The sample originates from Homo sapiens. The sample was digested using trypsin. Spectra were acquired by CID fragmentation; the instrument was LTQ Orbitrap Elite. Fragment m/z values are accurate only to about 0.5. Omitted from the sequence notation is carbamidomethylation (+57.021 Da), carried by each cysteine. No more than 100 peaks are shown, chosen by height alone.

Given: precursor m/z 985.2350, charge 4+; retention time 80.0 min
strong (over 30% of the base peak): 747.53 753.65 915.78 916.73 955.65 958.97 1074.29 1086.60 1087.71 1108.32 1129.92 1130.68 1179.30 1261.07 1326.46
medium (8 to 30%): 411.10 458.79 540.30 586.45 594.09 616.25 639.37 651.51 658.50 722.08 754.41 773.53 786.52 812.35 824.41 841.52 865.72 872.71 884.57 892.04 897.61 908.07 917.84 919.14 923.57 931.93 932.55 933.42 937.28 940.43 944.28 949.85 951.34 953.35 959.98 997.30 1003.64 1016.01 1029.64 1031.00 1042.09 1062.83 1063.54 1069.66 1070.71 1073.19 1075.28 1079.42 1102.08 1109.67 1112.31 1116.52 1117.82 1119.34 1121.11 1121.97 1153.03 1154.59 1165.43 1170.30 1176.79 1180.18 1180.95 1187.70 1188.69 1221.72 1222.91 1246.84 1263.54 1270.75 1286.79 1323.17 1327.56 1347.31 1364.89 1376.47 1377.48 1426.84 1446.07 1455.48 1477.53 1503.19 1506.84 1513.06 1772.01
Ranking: {"YLSDHSFLVSQGDREQAPNLVYMVTGNPASDEIKR at M+1": 0.80, "YLSDHSFLVSQGDREQAPN(+0.98)LVYMVTGNPASDEIKR": 0.05}
Source protein: von Willebrand factor (VWF, P04275)
Taxon: Homo sapiens
Precursor neutral mass: 3936.911 Da (M+1 peak)
Fragment assignments, taking the likeliest candidate:
1179.30 b(21) 2+
1108.32 y(30) 3+
1086.60 y(10)
753.65 b(20) 3+
1326.46 b(23) 2+
747.53 y(6)
1261.07 b(22) 2+
1087.71 y(10) M+1
1129.92 b(20) 2+
1187.70 y(11)
1073.19 b(19) 2+
1029.64 y(9)
1170.30 b(21)-H2O 2+
1188.69 y(11) M+1
1286.79 y(12)
897.61 y(8)-H2O
1016.01 b(18) 2+
1069.66 y(10)-NH3